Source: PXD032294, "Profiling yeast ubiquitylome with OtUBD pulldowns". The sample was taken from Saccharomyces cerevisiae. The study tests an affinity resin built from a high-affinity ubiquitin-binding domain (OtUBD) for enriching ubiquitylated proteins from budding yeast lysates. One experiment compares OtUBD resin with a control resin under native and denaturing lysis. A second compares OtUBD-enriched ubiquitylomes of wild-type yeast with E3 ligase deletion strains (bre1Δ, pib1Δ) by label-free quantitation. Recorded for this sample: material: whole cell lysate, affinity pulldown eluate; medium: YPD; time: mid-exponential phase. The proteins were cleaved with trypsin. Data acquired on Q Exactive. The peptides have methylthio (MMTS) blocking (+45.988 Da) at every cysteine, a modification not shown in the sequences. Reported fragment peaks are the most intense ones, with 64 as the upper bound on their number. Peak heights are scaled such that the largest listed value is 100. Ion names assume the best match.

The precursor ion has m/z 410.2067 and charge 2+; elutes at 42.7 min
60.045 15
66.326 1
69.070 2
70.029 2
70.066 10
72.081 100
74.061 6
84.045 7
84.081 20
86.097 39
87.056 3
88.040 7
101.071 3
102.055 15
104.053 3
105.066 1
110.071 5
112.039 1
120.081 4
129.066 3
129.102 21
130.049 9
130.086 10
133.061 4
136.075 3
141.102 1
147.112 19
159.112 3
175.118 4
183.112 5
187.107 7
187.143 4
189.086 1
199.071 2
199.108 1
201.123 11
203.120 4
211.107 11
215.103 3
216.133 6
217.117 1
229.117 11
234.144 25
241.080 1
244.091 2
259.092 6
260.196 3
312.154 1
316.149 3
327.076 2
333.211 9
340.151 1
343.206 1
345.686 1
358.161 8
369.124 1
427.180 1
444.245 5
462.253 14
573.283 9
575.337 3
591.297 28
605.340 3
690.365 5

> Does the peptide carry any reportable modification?
Yes. Present: acetylation on the N-terminus.

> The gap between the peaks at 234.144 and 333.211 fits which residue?
The spacing of 99.067 matches valine (V), whose residue mass is 99.068.

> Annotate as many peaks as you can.
60.045 imm. S; 72.081 imm. V; 84.045 imm. E-H2O; 84.081 imm. K-NH3; 102.055 a1; 129.102 y1-H2O; 130.049 b1; 130.086 y1-NH3; 147.112 y1; 159.112 internal-VS-CO; 187.107 internal-VS; 201.123 a2; 211.107 b2-H2O; 216.133 y2-H2O; 217.117 y2-NH3; 229.117 b2; 234.144 y2; 241.080 internal-EE-H2O; 259.092 internal-EE; 316.149 internal-EVS; 333.211 y3; 340.151 b3-H2O; 345.686 y6++; 358.161 b3; 444.245 y4-H2O; 462.253 y4; 573.283 y5-H2O; 591.297 y5; 690.365 y6

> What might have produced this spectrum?
- [+42.0106]-SVEEVSK (confidence 0.99)

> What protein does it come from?
Eukaryotic translation initiation factor 4E (CDC33, P07260), residues 2 to 8.

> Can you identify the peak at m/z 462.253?
Peak m/z 462.253 -> y4: the last 4 residues (EVSK), charge 1+.

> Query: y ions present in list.
y1, y2, y3, y4, y5 and y6.